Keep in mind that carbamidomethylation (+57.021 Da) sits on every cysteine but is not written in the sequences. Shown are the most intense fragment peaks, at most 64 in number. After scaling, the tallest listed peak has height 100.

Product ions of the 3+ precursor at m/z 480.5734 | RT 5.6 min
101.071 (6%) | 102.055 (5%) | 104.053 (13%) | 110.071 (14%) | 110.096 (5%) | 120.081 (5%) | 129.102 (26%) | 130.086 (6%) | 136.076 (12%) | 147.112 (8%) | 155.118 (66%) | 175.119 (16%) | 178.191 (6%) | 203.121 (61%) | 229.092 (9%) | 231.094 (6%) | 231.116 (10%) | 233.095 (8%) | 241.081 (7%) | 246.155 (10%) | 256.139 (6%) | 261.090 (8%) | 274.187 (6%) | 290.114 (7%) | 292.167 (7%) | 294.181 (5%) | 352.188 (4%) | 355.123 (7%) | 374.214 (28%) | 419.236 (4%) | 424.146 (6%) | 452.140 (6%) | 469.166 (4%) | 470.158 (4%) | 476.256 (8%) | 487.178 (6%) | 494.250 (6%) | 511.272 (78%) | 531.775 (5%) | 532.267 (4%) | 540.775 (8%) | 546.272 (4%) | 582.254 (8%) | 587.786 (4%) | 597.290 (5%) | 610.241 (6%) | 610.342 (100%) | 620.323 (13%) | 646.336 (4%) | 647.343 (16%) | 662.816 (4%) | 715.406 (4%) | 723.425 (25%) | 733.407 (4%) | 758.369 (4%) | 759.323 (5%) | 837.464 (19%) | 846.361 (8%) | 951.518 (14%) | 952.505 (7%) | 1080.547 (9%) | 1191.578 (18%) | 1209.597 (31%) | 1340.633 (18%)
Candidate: VMEENNIVHQAR
Confidence in the match: confident
Modifications: none | Theoretical neutral mass: 1438.6987 Da | Mass error: -0.2 ppm | Intensity explained: 65% | Cleavages seen: 11 of 11 | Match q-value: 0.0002 | Observed mass: 1438.698 Da
Marked peaks: {"175.12": "y1", "246.16": "y2", "374.21": "y3", "511.27": "y4", "256.14": "y4 2+", "610.34": "y5", "723.43": "y6", "837.46": "y7", "419.24": "y7 2+", "951.52": "y8", "476.26": "y8 2+", "1080.55": "y9", "540.78": "y9 2+", "1209.60": "y10", "1340.63": "y11", "231.12": "b2", "494.25": "y4-NH3", "531.78": "y9-H2O 2+", "532.27": "y9-NH3 2+", "1191.58": "y10-H2O", "203.12": "a2", "229.09": "int NN", "233.10": "int ME-CO", "261.09": "int ME", "487.18": "int EENN", "101.07": "immonium Q", "102.06": "immonium E", "104.05": "immonium M", "110.07": "immonium H"}

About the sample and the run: Digestion: trypsin. Spectra from Orbitrap Fusion Lumos.